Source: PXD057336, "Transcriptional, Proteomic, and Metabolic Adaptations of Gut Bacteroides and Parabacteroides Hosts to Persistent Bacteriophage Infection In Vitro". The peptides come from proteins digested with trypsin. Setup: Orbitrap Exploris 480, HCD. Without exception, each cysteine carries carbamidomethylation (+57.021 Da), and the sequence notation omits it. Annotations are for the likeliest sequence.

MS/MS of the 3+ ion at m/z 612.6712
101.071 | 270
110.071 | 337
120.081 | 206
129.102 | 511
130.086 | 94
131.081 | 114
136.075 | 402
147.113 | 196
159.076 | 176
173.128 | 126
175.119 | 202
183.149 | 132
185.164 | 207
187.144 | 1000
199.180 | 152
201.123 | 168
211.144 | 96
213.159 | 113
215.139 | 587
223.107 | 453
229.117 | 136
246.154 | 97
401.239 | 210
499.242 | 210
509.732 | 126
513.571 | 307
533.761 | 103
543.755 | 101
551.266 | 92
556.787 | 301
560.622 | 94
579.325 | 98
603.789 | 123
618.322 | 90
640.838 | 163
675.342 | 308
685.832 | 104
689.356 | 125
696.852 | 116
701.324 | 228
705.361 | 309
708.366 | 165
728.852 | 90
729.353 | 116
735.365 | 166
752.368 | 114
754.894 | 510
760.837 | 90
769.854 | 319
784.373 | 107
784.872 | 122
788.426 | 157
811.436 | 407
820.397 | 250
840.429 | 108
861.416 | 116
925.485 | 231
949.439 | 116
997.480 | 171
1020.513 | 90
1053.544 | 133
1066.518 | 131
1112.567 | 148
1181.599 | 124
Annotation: y(1) +R at 175.12, y(5) at 618.32, y(6) +G at 675.34, y(7) +I at 788.43, y(8) +H at 925.49, y(9) +Q at 1053.54, y(10) +Q at 1181.60, y(11)++ +V at 640.84, y(12)++ +E at 705.36, y(13)++ +V at 754.89, y(14)++ +I at 811.44, b(2) +TL at 215.14, y(12)-NH3++ at 696.85, a(2) at 187.14, imm. Q at 101.07, imm. H at 110.07
Suggested sequence: TLIVEVQQHIGENTVR
Assignment confidence: confident
PTMs: none; Molecular formula: C79H134N24O26; Theoretical neutral mass: 1834.9901 Da; Precursor error: +0.9 ppm; Bonds covered: 11 of 15; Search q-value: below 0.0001; Protein match: ATP synthase subunit beta (atpD, A0A414L9H7); Location: 45-60; Protein's organism: Bacteroides intestinalis; Precursor neutral mass: 1834.992 Da